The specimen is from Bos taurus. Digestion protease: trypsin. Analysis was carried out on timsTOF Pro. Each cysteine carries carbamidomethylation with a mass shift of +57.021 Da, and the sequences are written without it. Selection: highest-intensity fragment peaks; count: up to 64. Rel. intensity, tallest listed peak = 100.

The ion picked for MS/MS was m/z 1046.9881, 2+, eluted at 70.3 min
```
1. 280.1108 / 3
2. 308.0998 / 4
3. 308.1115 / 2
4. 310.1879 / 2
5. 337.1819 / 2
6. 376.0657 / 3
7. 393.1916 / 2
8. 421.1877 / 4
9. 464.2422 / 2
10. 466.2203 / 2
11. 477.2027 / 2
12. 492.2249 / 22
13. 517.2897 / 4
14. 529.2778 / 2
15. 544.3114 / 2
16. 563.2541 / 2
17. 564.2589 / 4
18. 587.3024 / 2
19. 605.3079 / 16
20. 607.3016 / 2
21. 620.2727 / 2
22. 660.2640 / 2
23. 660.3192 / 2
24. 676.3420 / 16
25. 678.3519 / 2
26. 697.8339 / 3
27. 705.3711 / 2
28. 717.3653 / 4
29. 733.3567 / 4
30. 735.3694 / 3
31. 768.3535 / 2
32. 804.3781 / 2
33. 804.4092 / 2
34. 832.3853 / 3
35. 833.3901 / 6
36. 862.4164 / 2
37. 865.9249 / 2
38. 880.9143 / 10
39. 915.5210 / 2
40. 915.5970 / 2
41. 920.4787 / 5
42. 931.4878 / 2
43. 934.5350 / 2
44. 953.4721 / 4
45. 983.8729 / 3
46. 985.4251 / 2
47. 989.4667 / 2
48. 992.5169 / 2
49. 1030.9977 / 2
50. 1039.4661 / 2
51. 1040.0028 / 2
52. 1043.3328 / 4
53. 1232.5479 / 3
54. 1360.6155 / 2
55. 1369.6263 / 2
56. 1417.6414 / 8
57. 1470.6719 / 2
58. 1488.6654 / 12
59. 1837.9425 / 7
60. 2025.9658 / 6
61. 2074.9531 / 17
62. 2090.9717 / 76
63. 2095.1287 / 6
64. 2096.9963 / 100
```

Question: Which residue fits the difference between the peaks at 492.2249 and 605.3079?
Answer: With a residue mass of 113.0841, leucine or isoleucine (L/I) matches the gap of 113.0830.

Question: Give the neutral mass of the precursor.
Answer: (m/z − 1.00728) × 2 = 2091.962 Da.

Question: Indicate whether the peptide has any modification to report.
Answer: Negative.

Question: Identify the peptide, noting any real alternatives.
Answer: CFLAIAGQDGEVDAEELQK (prob. 0.99)

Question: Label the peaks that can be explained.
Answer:
492.2249: b4
605.3079: b5
676.3420: b6
1488.6654: y14
1417.6414: y13
717.3653: y6
733.3567: b7
517.2897: y4
421.1877: b3
280.1108: a2
1232.5479: y11
832.3853: y7
587.3024: b5-H2O
931.4878: y8
705.3711: a7
1360.6155: y12
393.1916: a3
1470.6719: y14-H2O
308.1115: b2

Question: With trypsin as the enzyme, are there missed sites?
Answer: There are none.

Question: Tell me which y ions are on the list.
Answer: y4, y6, y7, y8, y11, y12, y13 and y14.